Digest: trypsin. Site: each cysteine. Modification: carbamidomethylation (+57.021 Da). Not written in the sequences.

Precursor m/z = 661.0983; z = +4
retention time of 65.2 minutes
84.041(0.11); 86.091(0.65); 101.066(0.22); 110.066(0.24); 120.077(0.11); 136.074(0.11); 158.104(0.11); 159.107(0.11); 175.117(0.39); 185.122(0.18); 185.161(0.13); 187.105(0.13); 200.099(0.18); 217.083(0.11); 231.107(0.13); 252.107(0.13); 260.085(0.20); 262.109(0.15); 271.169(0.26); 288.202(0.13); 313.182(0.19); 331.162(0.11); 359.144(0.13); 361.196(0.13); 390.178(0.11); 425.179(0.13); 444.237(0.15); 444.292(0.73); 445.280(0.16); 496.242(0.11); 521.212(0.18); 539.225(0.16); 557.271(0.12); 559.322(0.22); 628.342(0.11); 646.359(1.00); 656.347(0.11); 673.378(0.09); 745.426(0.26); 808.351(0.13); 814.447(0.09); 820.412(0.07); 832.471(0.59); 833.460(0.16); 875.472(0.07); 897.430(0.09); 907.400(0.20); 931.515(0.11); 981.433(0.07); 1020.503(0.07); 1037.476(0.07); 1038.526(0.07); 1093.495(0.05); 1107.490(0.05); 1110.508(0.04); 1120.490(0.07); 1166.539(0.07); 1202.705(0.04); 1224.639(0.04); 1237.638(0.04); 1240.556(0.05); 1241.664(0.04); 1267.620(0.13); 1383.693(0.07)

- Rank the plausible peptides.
  IAQFNVVSEAHNEGTIVSVSDGVIR - near certain, 99%

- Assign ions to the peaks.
  y6+ (646.359) | y4+ (444.292) | y8+ (832.471) | y1+ (175.117) | y2-NH3+ (271.169) | y7+ (745.426) | y5+ (559.322) | int SDG (260.085) | b3+ (313.182) | b2+ (185.122) | y8+ 13C (833.460) | int SEAH (425.179) | int VS (187.105) | int HN (252.107) | y2+ (288.202) | b5-NH3+ (557.271) | y6-H2O+ (628.342) | int QFN (390.178) | y9+ (931.515) | int SE (217.083) | b6-NH3+ (656.347) | y8-H2O+ (814.447) | b6+ (673.378) | y12+ (1202.705)

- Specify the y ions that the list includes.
  y1, y2, y4, y5, y6, y7, y8, y9 and y12.

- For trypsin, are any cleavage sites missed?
  It has none.

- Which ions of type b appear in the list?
  b2, b3 and b6.